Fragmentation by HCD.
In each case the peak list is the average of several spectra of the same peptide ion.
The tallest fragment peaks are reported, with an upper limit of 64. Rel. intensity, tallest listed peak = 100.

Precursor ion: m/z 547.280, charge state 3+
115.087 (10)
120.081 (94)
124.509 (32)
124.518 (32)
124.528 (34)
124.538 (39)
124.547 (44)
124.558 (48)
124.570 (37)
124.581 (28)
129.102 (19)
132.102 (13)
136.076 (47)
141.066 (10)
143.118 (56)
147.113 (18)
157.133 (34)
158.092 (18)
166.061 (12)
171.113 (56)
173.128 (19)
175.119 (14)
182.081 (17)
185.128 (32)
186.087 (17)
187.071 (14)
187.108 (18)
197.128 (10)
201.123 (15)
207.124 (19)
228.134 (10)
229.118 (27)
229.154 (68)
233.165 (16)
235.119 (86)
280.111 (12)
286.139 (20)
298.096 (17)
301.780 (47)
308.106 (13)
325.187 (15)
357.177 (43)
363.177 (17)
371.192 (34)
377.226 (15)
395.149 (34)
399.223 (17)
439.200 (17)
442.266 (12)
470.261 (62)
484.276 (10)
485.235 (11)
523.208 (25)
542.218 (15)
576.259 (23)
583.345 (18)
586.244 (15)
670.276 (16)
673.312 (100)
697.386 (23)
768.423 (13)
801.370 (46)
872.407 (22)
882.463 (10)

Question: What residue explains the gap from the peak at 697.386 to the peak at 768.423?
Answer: Subtraction gives 71.037, which matches the residue mass of alanine (A) (71.037).

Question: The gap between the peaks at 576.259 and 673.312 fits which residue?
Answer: For a gap of 97.053, the match is proline (P), with residue mass 97.053.

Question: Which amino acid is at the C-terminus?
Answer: Leucine or isoleucine (L/I)

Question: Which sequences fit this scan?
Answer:
#1 VAIDAINAAGAPHC[Carbamidomethyl]FL [99%]

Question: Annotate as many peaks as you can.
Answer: 132.10 y1 | 439.20 y3 | 576.26 y4 | 673.31 y5 | 801.37 y7 | 872.41 y8 | 171.11 b2 | 399.22 b4 | 470.26 b5 | 583.35 b6 | 697.39 b7 | 768.42 b8 | 143.12 a2 | 442.27 a5 | 363.18 internal GAPH | 371.19 internal AIDA | 395.15 internal PHC[Carbamidomethyl] | 542.22 internal PHC[Carbamidomethyl]F | 120.08 F immonium

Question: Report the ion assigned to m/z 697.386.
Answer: Assignment for m/z 697.386: b7, i.e. the first 7 residues (VAIDAIN), charge 1+.